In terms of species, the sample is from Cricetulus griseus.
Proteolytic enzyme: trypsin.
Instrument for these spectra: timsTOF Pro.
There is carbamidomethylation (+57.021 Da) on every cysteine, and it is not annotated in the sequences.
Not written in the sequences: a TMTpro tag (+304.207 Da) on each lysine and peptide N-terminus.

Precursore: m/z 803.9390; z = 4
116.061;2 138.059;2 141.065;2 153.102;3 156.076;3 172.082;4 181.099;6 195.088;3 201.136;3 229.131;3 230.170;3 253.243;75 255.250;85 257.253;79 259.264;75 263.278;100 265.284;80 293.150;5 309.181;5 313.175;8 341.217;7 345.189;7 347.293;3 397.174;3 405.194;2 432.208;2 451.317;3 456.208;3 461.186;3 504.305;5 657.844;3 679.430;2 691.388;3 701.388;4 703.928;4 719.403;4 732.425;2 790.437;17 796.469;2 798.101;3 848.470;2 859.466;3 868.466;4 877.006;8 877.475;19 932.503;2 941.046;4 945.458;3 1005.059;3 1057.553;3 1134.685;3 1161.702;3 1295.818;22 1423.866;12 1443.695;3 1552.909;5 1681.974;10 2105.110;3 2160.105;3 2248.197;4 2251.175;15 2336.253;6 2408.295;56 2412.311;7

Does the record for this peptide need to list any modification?
No modifications to list.

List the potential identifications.
AQGGTASPTEQQAEEQPSKLDK
Posterior probability: 99%
Not ruled out: none in contention

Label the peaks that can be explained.
451.317 [y1], 679.430 [y3], 1295.818 [y6], 1423.866 [y7], 1552.909 [y8], 1681.974 [y9], 877.006 [y10++], 941.046 [y11++], 1005.059 [y12++], 2336.253 [y15], 504.305 [b2], 719.403 [b5], 790.437 [b6], 877.475 [b7], 703.928 [y7-NH3++], 932.503 [y11-NH3++], 701.388 [b5-H2O], 859.466 [b7-H2O], 1057.553 [b9-H2O], 1443.695 [b12-NH3]

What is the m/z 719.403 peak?
Peak at m/z 719.403, assigned b5: the first 5 residues (AQGGT), charge 1+.

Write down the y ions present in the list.
y1, y3, y6, y7, y8, y9, y10, y11, y12 and y15.